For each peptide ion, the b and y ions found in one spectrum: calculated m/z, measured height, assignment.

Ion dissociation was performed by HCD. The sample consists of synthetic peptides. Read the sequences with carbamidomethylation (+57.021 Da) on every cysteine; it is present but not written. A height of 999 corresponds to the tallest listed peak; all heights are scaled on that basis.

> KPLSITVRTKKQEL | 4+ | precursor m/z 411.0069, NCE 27
<peaks>
    132.1019 Th / 90 [y1]
    226.1550 Th / 70 [b2]
    339.2391 Th / 60 [b3]
    368.2242 Th / 80 [y9+++]
    389.2031 Th / 20 [y3]
    426.2711 Th / 340 [b4]
    434.9295 Th / 10 [y11+++]
    451.7745 Th / 30 [y7++]
    472.6242 Th / 10 [y12+++]
    501.3087 Th / 210 [y8++]
    503.9752 Th / 40 [b13+++]
    504.9751 Th / 709 [y13+++]
    517.2980 Th / 40 [y4]
    539.3552 Th / 70 [b5]
    551.8326 Th / 999 [y9++]
    608.3746 Th / 150 [y10++]
    651.8906 Th / 450 [y11++]
    708.4327 Th / 210 [y12++]
</peaks>

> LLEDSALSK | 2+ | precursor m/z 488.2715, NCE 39
<peaks>
    147.1128 Th / 260 [y1]
    227.1754 Th / 310 [b2]
    234.1448 Th / 999 [y2]
    347.2289 Th / 539 [y3]
    418.2660 Th / 180 [y4]
    505.2980 Th / 430 [y5]
    620.3250 Th / 330 [y6]
    629.3141 Th / 30 [b6]
    749.3676 Th / 659 [y7]
    829.4302 Th / 20 [b8]
    862.4517 Th / 240 [y8]
</peaks>

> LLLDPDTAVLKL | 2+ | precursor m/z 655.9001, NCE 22
<peaks>
    227.1754 Th / 999 [b2]
    260.1969 Th / 241 [y2]
    340.2595 Th / 230 [b3]
    373.2809 Th / 92 [y3]
    428.7606 Th / 149 [y8++]
    455.2864 Th / 494 [b4]
    472.3493 Th / 34 [y4]
    486.2740 Th / 23 [y9++]
    542.8160 Th / 241 [y10++]
    590.3528 Th / 69 [b11++]
    599.3581 Th / 115 [y11++]
    644.4341 Th / 34 [y6]
    667.3661 Th / 11 [b6]
    759.4611 Th / 11 [y7]
    839.4509 Th / 23 [b8]
    856.5139 Th / 712 [y8]
    938.5193 Th / 103 [b9]
    971.5408 Th / 494 [y9]
    1051.6034 Th / 161 [b10]
    1084.6249 Th / 838 [y10]
    1197.7089 Th / 34 [y11]
</peaks>

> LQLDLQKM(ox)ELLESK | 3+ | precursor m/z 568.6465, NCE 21
<peaks>
    147.1128 Th / 20 [y1]
    234.1448 Th / 50 [y2]
    242.1499 Th / 290 [b2]
    355.2340 Th / 30 [b3]
    476.2715 Th / 30 [y4]
    497.2679 Th / 20 [y8++]
    558.2919 Th / 30 [b9++]
    561.2972 Th / 20 [y9++]
    589.3555 Th / 20 [y5]
    614.8339 Th / 20 [b10++]
    617.8392 Th / 50 [y10++]
    675.3527 Th / 170 [y11++]
    711.4036 Th / 20 [b6]
    718.3981 Th / 20 [y6]
    731.8947 Th / 999 [y12++]
    735.8973 Th / 20 [b12++]
    795.9240 Th / 160 [y13++]
    865.4335 Th / 20 [y7]
</peaks>

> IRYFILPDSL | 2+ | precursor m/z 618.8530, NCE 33
<peaks>
    132.1019 Th / 110 [y1]
    219.1339 Th / 170 [y2]
    270.1924 Th / 30 [b2]
    334.1609 Th / 30 [y3]
    431.2137 Th / 380 [y4]
    433.2558 Th / 20 [b3]
    544.2977 Th / 60 [y5]
    580.3242 Th / 130 [b4]
    693.4083 Th / 430 [b5]
    806.4923 Th / 999 [b6]
    1018.5720 Th / 330 [b8]
    1105.6040 Th / 80 [b9]
</peaks>

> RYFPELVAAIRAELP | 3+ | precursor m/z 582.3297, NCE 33
<peaks>
    116.0706 Th / 629 [y1]
    229.1547 Th / 60 [y2]
    403.7134 Th / 40 [b6++]
    453.2476 Th / 50 [b7++]
    467.2401 Th / 50 [b3]
    585.3355 Th / 40 [y5]
    658.8773 Th / 40 [b11++]
    693.3355 Th / 400 [b5]
    698.4196 Th / 110 [y6]
    758.9172 Th / 999 [b13++]
    769.4567 Th / 190 [y7]
    806.4196 Th / 450 [b6]
    815.4592 Th / 480 [b14++]
    840.4938 Th / 360 [y8]
    905.4880 Th / 70 [b7]
    939.5622 Th / 70 [y9]
    976.5251 Th / 30 [b8]
</peaks>

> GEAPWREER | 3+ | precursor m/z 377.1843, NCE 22
<peaks>
    175.1190 Th / 20 [y1]
    187.0713 Th / 180 [b2]
    258.1085 Th / 20 [b3]
    295.1562 Th / 10 [y4++]
    304.1616 Th / 40 [y2]
    388.1959 Th / 40 [y5++]
    436.7223 Th / 529 [y6++]
    472.2408 Th / 999 [y7++]
    536.7621 Th / 10 [y8++]
</peaks>

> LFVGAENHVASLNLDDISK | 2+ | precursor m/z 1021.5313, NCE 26
<peaks>
    234.1448 Th / 599 [y2]
    261.1598 Th / 400 [b2]
    347.2289 Th / 400 [y3]
    462.2558 Th / 400 [y4]
    577.2828 Th / 200 [y5]
    804.4098 Th / 400 [y7]
    841.9208 Th / 799 [y16++]
    848.4205 Th / 400 [b16++]
    868.4312 Th / 400 [b8]
    891.4550 Th / 999 [y17++]
    964.9893 Th / 200 [y18++]
    967.4996 Th / 599 [b9]
    1004.5259 Th / 400 [y9]
    1038.5367 Th / 599 [b10]
    1075.5630 Th / 999 [y10]
    1174.6313 Th / 400 [y11]
    1311.6903 Th / 400 [y12]
    1425.7333 Th / 200 [y13]
    1580.8068 Th / 200 [b15]
    1695.8336 Th / 400 [b16]
    1808.9177 Th / 400 [b17]
</peaks>